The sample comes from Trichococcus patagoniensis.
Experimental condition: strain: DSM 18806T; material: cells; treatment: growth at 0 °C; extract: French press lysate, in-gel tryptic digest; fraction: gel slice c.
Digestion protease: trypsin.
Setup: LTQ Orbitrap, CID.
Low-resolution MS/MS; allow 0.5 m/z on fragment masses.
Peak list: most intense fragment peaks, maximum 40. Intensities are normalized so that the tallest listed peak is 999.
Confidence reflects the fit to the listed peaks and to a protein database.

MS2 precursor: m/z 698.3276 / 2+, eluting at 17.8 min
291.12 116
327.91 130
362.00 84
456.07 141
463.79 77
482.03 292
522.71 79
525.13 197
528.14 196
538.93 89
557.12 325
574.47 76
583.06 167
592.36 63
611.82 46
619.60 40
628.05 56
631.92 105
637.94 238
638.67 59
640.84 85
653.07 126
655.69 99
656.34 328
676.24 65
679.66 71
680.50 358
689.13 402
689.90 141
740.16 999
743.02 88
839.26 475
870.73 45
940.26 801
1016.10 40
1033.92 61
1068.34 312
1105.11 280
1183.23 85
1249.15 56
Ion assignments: 291.12 y3+, 327.91 b3+, 362.00 y4+, 456.07 b4+, 525.13 y5+, 538.93 b5-H2O+, 557.12 b5+, 583.06 y11-H2O++, 592.36 y11++, 628.05 a6+, 631.92 y12-H2O++, 637.94 b6-H2O+, 640.84 y12++, 653.07 y6+, 656.34 b6+, 689.13 precursor-H2O++, 740.16 y7+, 743.02 b7+, 839.26 y8+, 940.26 y9+, 1016.10 b9-H2O+, 1068.34 y10+, 1105.11 b10+, 1183.23 y11+, 1249.15 b12+
First choice: DPDQTVSQYAGSK, very high, 99%
Modified residues: none | Elemental formula: C58H90N16O24 | Cleavages seen: 11 of 12 | Species: Trichococcus patagoniensis | Observed mass: 1394.641 Da